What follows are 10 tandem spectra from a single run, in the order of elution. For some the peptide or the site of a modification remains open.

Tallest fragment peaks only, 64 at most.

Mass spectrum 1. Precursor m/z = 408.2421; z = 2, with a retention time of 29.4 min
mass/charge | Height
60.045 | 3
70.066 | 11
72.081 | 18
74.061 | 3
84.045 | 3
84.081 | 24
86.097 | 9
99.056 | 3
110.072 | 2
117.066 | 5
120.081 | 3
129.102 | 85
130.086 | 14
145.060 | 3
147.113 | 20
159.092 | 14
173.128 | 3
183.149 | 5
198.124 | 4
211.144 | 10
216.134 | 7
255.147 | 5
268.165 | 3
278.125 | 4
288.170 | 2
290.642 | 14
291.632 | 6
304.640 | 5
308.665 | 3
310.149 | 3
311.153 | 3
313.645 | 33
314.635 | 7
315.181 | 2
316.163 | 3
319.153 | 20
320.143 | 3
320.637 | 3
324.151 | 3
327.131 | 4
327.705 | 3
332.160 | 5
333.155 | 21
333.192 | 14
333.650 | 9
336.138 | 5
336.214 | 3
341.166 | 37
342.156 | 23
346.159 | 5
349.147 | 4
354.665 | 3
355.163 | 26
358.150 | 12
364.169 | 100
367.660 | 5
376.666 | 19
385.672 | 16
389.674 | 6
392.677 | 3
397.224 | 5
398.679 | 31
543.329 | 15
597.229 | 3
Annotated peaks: {"y1": 147.113, "y2": 333.192, "y4": 543.329, "y5^2": 336.214, "b2": 145.060, "y1-H2O": 129.102, "y1-NH3": 130.086, "y2-H2O": 315.181, "y2-NH3": 316.163, "y5-NH3^2": 327.705, "b3-H2O": 255.147, "a2": 117.066, "imm. S": 60.045, "imm. P": 70.066, "imm. K-NH3": 84.081, "imm. L/I": 86.097, "imm. W": 159.092}
Candidate peptides:
  GSKPIWK 0.55

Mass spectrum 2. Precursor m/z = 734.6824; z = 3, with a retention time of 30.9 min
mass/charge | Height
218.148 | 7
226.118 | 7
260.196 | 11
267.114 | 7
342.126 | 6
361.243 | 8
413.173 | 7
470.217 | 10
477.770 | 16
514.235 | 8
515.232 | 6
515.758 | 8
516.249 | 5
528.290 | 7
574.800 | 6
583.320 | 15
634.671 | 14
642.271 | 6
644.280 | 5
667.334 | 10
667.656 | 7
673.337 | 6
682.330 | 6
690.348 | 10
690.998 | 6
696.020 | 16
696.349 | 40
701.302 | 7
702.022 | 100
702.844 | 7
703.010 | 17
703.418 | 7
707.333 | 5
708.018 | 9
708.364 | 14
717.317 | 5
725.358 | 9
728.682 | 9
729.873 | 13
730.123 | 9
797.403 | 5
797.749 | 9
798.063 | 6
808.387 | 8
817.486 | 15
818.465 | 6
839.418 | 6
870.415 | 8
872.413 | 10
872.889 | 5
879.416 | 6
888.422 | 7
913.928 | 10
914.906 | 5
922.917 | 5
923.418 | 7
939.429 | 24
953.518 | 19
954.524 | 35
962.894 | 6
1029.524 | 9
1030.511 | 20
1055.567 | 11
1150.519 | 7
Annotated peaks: {"y2": 260.196, "y3": 361.243, "y7": 817.486, "y8": 954.524, "y8^2": 477.770, "y10^2": 583.320, "b8": 870.415, "y10-NH3^2": 574.800, "b9-H3PO4": 939.429, "b9-H3PO4^2": 470.217, "b11-H3PO4": 1150.519, "b15-H3PO4^2": 808.387, "b16-H3PO4^2": 872.413, "precursor-H3PO4^3": 702.022, "precursor-H2O^3": 728.682}
Candidate peptides:
  SDSHSRSLS[Phospho]PNHNTLQTLK 0.70
  S[Phospho]DSHSRSLSPNHNTLQTLK 0.05

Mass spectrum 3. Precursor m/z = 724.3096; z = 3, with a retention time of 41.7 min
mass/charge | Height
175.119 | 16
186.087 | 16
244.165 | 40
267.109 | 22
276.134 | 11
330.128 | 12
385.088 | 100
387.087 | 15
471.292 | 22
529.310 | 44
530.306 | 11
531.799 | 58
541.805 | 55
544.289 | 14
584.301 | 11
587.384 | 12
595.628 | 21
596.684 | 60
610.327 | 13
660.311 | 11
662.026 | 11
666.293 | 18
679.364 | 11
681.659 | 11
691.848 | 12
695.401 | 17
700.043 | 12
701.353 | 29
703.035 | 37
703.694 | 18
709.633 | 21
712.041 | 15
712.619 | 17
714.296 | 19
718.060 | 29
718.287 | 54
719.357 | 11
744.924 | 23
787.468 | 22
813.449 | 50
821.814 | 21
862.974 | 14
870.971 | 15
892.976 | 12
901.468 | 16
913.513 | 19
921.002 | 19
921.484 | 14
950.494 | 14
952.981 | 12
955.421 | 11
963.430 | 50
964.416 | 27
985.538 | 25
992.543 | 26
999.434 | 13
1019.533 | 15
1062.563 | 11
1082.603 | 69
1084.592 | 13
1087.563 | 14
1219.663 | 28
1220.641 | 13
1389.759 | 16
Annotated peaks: {"y1": 175.119, "y5": 529.310, "y7": 701.353, "y9": 901.468, "y11": 1087.563, "y11^2": 544.289, "y19^2": 955.421, "b17^2": 821.814}
Candidate peptides:
  SSSGSEHSTEGSVSLGDGPLSR plus a calcium ion in place of two protons (+37.947 Da), site not determined 0.40

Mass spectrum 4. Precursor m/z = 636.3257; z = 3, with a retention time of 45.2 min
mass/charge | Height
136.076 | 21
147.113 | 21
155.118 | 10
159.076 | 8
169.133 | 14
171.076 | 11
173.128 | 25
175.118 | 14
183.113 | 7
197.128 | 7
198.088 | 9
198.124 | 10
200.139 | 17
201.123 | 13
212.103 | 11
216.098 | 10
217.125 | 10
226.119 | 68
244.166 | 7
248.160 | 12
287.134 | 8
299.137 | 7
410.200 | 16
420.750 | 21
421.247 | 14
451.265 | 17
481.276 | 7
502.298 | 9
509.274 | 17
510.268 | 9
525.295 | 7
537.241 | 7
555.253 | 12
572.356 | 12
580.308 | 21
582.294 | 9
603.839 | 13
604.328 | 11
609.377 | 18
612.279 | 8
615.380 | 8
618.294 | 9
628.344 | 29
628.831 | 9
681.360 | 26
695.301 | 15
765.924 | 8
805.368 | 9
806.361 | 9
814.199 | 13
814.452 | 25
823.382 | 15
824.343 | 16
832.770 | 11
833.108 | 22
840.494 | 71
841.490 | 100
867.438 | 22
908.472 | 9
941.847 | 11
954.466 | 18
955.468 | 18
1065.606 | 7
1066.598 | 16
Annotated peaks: {"y1": 147.113, "y4": 502.298, "y5": 615.380, "y7": 840.494, "y7^2": 420.750, "y9": 1065.606, "b2": 159.076, "b4": 287.134, "b8": 555.253, "b9": 612.279, "b3-H2O": 212.103, "b8-H2O": 537.241, "int SAG-H2O": 198.088, "int SAG": 216.098, "int AGP": 226.119}
Candidate peptides:
  ASAGPGGGGTQ[Deamidated]PQPQLNQLK 0.45
  ASAGPGGGGTQPQ[Deamidated]PQLNQLK 0.40

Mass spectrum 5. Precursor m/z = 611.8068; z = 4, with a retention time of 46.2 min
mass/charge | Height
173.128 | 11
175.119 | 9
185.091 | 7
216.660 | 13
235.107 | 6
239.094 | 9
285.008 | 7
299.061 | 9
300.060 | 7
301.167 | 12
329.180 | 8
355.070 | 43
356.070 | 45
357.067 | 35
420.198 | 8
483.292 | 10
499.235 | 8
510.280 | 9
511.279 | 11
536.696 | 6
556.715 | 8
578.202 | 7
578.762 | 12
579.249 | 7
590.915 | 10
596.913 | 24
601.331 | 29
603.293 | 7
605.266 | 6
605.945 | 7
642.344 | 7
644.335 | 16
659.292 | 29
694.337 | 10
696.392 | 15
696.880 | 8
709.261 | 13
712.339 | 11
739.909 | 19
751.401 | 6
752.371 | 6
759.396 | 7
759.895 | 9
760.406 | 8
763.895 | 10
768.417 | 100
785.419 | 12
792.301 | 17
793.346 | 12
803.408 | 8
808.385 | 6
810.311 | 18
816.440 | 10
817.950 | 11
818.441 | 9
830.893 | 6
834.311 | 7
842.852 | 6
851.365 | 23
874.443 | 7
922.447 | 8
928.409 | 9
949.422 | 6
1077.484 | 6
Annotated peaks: {"y1": 175.119, "y5": 601.331, "y5^2": 301.167, "y7": 785.419, "y12^2": 696.392, "y13^2": 739.909, "y14^2": 768.417, "y15^2": 817.950, "b6": 709.261, "b7": 810.311, "b17^2": 922.447, "y14-NH3^2": 759.895, "b7-H3PO4": 712.339, "b7-H2O": 792.301}
Candidate peptides:
  RVNS[Phospho]GDTVGSSLLRHPSPELSR 0.80

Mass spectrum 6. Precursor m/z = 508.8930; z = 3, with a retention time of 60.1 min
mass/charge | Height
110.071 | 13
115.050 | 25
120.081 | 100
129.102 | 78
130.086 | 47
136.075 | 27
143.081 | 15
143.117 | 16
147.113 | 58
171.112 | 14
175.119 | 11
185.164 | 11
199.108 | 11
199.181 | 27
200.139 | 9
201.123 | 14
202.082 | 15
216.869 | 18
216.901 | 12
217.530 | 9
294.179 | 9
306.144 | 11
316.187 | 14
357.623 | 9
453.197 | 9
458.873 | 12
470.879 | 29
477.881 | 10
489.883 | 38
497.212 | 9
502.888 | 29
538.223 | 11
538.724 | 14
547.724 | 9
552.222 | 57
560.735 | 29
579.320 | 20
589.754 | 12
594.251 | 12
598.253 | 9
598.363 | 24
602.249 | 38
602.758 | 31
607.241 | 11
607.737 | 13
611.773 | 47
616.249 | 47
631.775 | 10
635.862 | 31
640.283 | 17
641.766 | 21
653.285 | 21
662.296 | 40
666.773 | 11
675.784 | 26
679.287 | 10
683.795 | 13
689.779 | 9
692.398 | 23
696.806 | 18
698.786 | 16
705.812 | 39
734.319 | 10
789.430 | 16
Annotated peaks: {"y1": 147.113, "y2": 294.179, "y10^2": 611.773, "y11^2": 662.296, "y12^2": 705.812, "y12^3": 470.879, "y13^2": 734.319, "y13^3": 489.883, "b2": 115.050, "b3": 202.082, "y1-H2O": 129.102, "y1-NH3": 130.086, "y11-H2O^2": 653.285, "y12-H2O^2": 696.806, "precursor-H2O^3": 502.888, "imm. F": 120.081}
Candidate peptides:
  GGSTTGSQFLEQFK, carrying a calcium ion in place of two protons (+37.947 Da) at an undetermined site 0.40

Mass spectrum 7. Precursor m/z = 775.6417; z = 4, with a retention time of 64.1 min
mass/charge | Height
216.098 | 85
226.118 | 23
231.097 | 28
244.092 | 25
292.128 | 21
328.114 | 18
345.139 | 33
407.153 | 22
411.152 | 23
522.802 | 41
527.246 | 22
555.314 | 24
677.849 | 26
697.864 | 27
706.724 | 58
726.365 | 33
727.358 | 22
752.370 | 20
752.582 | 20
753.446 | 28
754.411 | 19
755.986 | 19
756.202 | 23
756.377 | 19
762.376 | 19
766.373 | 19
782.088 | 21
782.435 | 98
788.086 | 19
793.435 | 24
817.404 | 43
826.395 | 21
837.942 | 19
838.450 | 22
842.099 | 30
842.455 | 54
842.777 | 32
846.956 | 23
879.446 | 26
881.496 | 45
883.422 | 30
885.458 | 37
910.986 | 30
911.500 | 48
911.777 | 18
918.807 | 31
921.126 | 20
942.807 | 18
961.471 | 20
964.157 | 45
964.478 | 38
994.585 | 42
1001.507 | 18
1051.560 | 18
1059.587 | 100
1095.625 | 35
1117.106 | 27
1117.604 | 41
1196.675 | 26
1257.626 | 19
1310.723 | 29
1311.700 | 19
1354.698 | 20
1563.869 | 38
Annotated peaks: {"y6": 753.446, "y7": 881.496, "y8": 994.585, "y9": 1095.625, "y10": 1196.675, "y11": 1310.723, "y14": 1563.869, "y14^2": 782.435, "y15^2": 846.956, "y19^2": 1059.587, "y19^3": 706.724, "y20^2": 1117.106, "y22^3": 842.099, "y24^3": 918.807, "b2": 216.098, "b3": 345.139, "y15-H2O^2": 837.942, "y15-NH3^2": 838.450, "b3-NH3": 328.114, "int ET": 231.097, "int NE": 244.092, "int YQ": 292.128, "int YQD": 407.153, "int PTVKE": 555.314, "y20^2+i": 1117.604}
Candidate peptides:
  TNETEYQDPTVKEPGVNTTLQVRFFGK isolated at M+1 0.99
Explained intensity: 48%
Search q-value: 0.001
Residues the ladder does not order: T1-N2, T4-E5, Y6-Q7, P9-K12, P14-V16, V22-K27

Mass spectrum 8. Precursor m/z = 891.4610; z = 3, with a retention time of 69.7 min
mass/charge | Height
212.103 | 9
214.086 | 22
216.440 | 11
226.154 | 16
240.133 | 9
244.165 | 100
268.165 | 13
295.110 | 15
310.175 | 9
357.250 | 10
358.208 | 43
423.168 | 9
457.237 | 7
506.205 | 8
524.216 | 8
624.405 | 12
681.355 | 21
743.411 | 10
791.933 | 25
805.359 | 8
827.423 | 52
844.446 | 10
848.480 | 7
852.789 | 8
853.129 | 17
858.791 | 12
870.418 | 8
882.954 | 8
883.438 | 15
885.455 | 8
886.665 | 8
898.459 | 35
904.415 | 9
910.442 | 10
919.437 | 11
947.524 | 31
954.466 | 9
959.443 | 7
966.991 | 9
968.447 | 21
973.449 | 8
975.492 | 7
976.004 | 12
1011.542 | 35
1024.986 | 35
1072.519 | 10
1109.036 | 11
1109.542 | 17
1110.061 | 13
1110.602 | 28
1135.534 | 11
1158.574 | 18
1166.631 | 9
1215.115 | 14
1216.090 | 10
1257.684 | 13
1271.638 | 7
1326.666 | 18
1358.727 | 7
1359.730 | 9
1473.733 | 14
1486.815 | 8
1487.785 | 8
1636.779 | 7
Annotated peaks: {"y2": 244.165, "y3": 357.250, "y6": 624.405, "y17^2": 947.524, "b9": 973.449, "b17^2": 968.447, "b18^2": 1024.986, "b20^2": 1109.036, "b21^2": 1158.574, "b22^2": 1215.115, "y2-H2O": 226.154, "b2-H2O": 240.133, "b7-H3PO4": 681.355, "b17-H2O^2": 959.443, "b18-H3PO4^2": 976.004, "precursor-H3PO4^3": 858.791, "precursor-H2O^3": 885.455, "int PAV": 268.165, "b20^2+i": 1109.542}
Candidate peptides:
  KEGPVTS[Phospho]PPFRDSEQTVIPAVIPK 0.80
  KEGPVT[Phospho]SPPFRDSEQTVIPAVIPK 0.10

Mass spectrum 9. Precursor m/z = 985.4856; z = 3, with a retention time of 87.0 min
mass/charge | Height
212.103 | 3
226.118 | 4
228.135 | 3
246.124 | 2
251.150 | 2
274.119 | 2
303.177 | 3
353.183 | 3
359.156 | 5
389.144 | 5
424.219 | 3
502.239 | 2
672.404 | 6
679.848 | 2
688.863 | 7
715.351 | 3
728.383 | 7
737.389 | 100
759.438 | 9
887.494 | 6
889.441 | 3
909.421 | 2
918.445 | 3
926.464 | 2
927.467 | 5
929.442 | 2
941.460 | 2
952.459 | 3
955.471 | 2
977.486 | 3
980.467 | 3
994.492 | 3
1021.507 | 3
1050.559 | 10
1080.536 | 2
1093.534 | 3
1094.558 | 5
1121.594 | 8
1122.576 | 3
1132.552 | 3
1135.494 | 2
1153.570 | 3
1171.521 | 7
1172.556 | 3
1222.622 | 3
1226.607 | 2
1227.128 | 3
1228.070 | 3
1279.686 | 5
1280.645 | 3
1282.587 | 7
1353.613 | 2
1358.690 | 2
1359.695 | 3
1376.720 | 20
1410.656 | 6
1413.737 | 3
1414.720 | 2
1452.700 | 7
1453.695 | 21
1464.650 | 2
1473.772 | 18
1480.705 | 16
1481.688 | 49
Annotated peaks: {"y6": 672.404, "y7": 759.438, "y8": 887.494, "y9": 1050.559, "y10": 1121.594, "y13": 1376.720, "y13^2": 688.863, "y14": 1473.772, "y14^2": 737.389, "y22^2": 1153.570, "y23^2": 1227.128, "b2": 274.119, "b3": 389.144, "b7": 952.459, "b10": 1282.587, "b11": 1353.613, "b12": 1410.656, "b13": 1481.688, "y13-H2O": 1358.690, "y13-NH3": 1359.695, "y13-H2O^2": 679.848, "y14-H2O^2": 728.383, "b13-NH3": 1464.650, "a2": 246.124, "a13": 1453.695, "int GAP": 226.118, "int PPGT": 353.183, "int PPGTA": 424.219}
Candidate peptides:
  SWDIFFRNTN[Deamidated]AGAPPGTAYQSPLSLSR 0.60
  SWDIFFRN[Deamidated]TNAGAPPGTAYQSPLSLSR 0.35

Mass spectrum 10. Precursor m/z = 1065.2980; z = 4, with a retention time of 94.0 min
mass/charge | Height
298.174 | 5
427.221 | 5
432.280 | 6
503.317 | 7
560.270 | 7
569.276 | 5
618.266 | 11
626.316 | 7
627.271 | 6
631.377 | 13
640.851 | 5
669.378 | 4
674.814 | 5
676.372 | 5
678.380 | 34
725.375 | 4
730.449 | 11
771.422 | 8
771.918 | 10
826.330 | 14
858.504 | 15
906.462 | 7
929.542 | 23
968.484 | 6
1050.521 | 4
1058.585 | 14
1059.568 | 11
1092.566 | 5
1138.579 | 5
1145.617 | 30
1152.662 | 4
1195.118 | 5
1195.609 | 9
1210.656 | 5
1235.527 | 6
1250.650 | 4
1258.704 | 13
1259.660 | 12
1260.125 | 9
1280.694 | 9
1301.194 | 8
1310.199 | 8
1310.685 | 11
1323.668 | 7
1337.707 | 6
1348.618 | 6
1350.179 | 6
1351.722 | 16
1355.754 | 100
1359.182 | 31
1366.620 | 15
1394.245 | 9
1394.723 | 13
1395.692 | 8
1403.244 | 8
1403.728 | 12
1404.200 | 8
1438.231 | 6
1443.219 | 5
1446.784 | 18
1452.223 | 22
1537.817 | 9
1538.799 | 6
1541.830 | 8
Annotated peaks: {"y4": 432.280, "y5": 503.317, "y6": 631.377, "y7": 730.449, "y8": 858.504, "y9": 929.542, "y10": 1058.585, "y11": 1145.617, "y12": 1258.704, "y13": 1355.754, "y13^2": 678.380, "y14": 1541.830, "y14^2": 771.422, "y26^2": 1446.784, "b8": 826.330, "b12^2": 627.271, "b13": 1366.620, "b21^2": 1138.579, "b22^2": 1195.118, "b24^2": 1323.668, "b25^2": 1359.182, "b25^3": 906.462, "b26^2": 1452.223, "b26^3": 968.484, "y13-H2O^2": 669.378, "b6-H3PO4": 560.270, "b12-H2O": 1235.527, "b12-H2O^2": 618.266, "b13-H2O": 1348.618, "b13-H2O^2": 674.814, "b23-H3PO4^2": 1210.656, "b25-H3PO4^2": 1310.199, "b25-H2O^2": 1350.179, "b26-H3PO4^2": 1403.244, "b26-H2O^2": 1443.219, "int PLS": 298.174, "int PLSE": 427.221, "int PLSEAQ": 626.316, "y14^2+i": 771.918}
Candidate peptides:
  KSTSSS[Phospho]PAPTQTLPNSITQRLLEQAWPLSEAQVQASVVK 0.50
  KSTSS[Phospho]SPAPTQTLPNSITQRLLEQAWPLSEAQVQASVVK 0.15
  KSTS[Phospho]SSPAPTQTLPNSITQRLLEQAWPLSEAQVQASVVK 0.15
  KS[Phospho]TSSSPAPTQTLPNSITQRLLEQAWPLSEAQVQASVVK 0.10

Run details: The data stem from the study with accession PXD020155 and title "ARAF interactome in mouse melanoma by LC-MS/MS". Species sampled: Mus musculus. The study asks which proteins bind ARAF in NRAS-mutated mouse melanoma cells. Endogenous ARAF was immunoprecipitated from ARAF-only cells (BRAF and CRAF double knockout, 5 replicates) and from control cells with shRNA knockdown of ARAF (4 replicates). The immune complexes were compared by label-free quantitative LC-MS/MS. Conditions of this sample: strain: NRAS-mutated mouse melanoma cells; material: cultured melanoma cells; medium: HAM F-12 with 10% fetal bovine serum; extract: anti-ARAF immunoprecipitation, on-bead tryptic digest. Proteins were proteolysed with trypsin. The instrument was Q Exactive HF-X, and the fragmentation method was HCD.